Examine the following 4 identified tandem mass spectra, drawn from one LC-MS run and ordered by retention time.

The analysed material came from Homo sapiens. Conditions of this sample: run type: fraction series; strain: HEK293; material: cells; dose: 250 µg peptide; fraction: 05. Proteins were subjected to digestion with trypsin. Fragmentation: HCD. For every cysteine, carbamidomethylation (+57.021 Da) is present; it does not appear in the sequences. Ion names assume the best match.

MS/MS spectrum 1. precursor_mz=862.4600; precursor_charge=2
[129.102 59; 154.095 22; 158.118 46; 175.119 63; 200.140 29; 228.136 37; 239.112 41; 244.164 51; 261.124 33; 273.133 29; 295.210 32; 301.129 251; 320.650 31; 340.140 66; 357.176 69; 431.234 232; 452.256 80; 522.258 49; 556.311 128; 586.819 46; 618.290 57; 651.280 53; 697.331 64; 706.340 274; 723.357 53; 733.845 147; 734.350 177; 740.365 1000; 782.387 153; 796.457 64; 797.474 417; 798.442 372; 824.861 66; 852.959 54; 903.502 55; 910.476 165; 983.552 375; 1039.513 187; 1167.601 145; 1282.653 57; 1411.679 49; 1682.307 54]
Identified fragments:
740.365 y6
983.552 b9
431.234 y3
1039.513 y9
910.476 y8
1167.601 y10
556.311 b5
357.176 int. IQD
697.331 y12-NH3²⁺
175.119 y1
1282.653 y11
852.959 p-H2O²⁺
295.210 b3-H2O
200.140 b2
Candidate sequences:
1) AKIQDKEGIPPDQQR at M+1	90%
Calculated monoisotopic mass: 1721.9060 Da | Matched intensity: 48%

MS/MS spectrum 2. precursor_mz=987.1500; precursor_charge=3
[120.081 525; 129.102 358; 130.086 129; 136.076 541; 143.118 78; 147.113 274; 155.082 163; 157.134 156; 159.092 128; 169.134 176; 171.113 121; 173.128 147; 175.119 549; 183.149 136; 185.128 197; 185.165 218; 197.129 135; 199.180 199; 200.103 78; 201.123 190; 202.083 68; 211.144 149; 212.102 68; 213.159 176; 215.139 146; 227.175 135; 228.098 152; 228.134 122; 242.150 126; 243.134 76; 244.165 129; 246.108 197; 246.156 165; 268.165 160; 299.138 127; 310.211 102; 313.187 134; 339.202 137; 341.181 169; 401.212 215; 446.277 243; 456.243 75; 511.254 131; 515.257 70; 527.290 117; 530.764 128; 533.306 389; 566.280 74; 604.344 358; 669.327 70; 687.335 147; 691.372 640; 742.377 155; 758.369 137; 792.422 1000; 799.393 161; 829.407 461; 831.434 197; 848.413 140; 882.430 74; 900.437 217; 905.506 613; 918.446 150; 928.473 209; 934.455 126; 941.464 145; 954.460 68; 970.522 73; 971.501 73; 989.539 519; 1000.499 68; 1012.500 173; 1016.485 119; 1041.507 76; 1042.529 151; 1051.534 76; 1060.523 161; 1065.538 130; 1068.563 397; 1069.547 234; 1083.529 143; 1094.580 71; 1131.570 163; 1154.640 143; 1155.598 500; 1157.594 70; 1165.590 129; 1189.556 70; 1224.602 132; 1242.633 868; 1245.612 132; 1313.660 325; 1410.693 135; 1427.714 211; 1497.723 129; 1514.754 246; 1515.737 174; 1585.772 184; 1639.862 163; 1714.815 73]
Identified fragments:
792.422 y8
1242.633 y12
691.372 y7
905.506 y9
175.119 y1
136.076 immonium Y
1155.598 y11
829.407 b10-H2O
1068.563 y10
533.306 y5
604.344 y6
1313.660 y13
1514.754 y15
446.277 y4
900.437 b11-H2O
1427.714 y14
185.128 int. AL
246.108 b3
201.123 int. IS
1585.772 y16
1012.500 y21-NH3²⁺
341.181 b4-H2O
246.156 y2
1131.570 b14
1060.523 b13
157.134 int. AL-CO
228.098 b3-H2O
1042.529 b13-H2O
918.446 b11
687.335 b8-H2O
173.128 int. IS-CO
215.139 int. TI
941.464 y19-NH3²⁺
1083.529 y23-NH3²⁺
758.369 b9-H2O
197.129 int. TI-H2O
1410.693 y14-NH3
1224.602 y12-H2O
1497.723 y15-NH3
1051.534 y10-NH3
243.134 int. LE
1714.815 y17
202.083 int. SN
Candidate sequences:
1) SGTISTSAAAAAAALEASNASSYLTSASSLAR at M+1	90%
Calculated monoisotopic mass: 2957.4578 Da | Matched intensity: 58% | Organism: Homo sapiens

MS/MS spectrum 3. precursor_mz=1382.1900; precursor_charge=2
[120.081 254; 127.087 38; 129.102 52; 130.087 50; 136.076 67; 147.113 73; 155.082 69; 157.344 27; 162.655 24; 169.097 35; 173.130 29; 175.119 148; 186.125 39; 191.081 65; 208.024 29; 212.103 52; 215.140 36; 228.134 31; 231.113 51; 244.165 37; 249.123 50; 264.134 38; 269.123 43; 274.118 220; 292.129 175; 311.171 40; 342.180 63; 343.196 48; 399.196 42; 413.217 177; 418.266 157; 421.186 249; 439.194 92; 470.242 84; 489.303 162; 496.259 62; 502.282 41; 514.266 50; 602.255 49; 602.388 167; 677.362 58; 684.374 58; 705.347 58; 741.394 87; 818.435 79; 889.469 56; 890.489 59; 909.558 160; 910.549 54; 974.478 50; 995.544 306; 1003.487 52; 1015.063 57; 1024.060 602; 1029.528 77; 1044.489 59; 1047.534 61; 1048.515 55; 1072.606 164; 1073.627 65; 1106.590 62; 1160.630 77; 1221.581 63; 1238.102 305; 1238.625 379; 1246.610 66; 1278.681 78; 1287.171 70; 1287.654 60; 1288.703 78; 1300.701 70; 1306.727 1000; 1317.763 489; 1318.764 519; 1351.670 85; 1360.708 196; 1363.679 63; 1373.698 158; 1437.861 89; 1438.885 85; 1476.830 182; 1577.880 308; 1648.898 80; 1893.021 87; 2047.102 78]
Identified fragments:
1306.727 y12
1024.060 y20²⁺
1577.880 y15
995.544 y19²⁺
120.081 immonium F
421.186 b3-H2O
274.118 b2-H2O
1476.830 y14
413.217 int. PPFA
292.129 b2
602.388 y6
1072.606 y10
489.303 y5
909.558 y9
1373.698 p-NH3²⁺
418.266 y4
439.194 b3
1893.021 y18
2047.102 y20
1288.703 y12-H2O
147.113 y1
1287.171 y24²⁺
155.082 int. GP
136.076 immonium Y
191.081 b1
342.180 int. PPF
705.347 int. PHYGHI
1015.063 y20-H2O²⁺
129.102 y1-H2O
231.113 int. TF-H2O
130.087 y1-NH3
249.123 int. TF
514.266 int. PPFAT
602.255 b4
343.196 int. ATGL
127.087 int. GP-CO
264.134 a2
215.140 int. TI
Candidate sequences:
1) [Carbamyl]-FTFYDGPPFATGLPHYGHILAGTIK	99%
Calculated monoisotopic mass: 2762.3857 Da | Precursor mass error: -7.3 ppm | Matched intensity: 57% | Organism: Homo sapiens

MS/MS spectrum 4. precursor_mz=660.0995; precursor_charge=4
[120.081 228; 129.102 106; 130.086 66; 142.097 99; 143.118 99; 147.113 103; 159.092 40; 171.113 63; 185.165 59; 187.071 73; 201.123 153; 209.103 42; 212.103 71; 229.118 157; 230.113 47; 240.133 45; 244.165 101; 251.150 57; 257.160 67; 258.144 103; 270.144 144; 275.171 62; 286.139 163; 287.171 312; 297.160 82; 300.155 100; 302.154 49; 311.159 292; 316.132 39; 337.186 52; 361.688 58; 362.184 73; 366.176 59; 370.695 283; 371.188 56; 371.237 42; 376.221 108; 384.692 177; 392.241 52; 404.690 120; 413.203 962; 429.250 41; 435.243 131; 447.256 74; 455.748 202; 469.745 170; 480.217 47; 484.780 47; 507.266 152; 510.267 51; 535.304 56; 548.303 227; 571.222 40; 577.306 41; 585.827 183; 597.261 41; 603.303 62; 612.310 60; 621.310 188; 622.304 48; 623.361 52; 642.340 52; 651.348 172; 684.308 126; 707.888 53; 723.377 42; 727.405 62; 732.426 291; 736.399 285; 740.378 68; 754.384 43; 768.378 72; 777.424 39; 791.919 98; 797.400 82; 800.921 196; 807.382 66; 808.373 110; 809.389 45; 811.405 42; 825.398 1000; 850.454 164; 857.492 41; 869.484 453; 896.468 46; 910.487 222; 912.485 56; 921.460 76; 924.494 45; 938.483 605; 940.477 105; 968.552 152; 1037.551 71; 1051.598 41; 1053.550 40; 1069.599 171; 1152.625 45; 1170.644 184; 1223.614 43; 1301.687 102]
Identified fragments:
825.398 b7
413.203 b7²⁺
938.483 b8
869.484 y8
311.159 b5²⁺
732.426 y7
736.399 y14²⁺
120.081 immonium F
548.303 y5
800.921 y15²⁺
621.310 b5
1170.644 y11
585.827 y11²⁺
384.692 b6²⁺
651.348 y12²⁺
1069.599 y10
469.745 b8²⁺
850.454 y16²⁺
286.139 int. VEG
229.118 int. VE
201.123 int. TV
968.552 y9
435.243 y8²⁺
404.690 b7-NH3²⁺
808.373 b7-NH3
376.221 y3
129.102 y1-H2O
147.113 y1
258.144 y2-NH3
1301.687 y12
300.155 int. EGL
143.118 int. GI-CO
791.919 y15-H2O²⁺
797.400 a7
921.460 b8-NH3
447.256 y4
187.071 int. EG
768.378 b6
212.103 int. TQ-H2O
1037.551 b9
740.378 a6
257.160 y2-H2O
807.382 b7-H2O
130.086 y1-NH3
171.113 int. GI
603.303 b11-H2O²⁺
275.171 y2
727.405 y14-H2O²⁺
612.310 b11²⁺
366.176 int. IHD
251.150 int. IH
535.304 y10²⁺
707.888 y13²⁺
642.340 y12-H2O²⁺
510.267 b9-H2O²⁺
302.154 b5-H2O²⁺
480.217 int. IHDN
230.113 int. TQ
484.780 y9²⁺
1152.625 y11-H2O
1223.614 b11
209.103 int. HA
577.306 y11-NH3²⁺
1051.598 y10-H2O
429.250 y4-H2O
Candidate sequences:
1) [Acetyl]-VIHDNFGIVEGLMTTVHAITATQK	90%
Calculated monoisotopic mass: 2636.3632 Da | Precursor mass error: +2.1 ppm | Matched intensity: 76% | Organism: Homo sapiens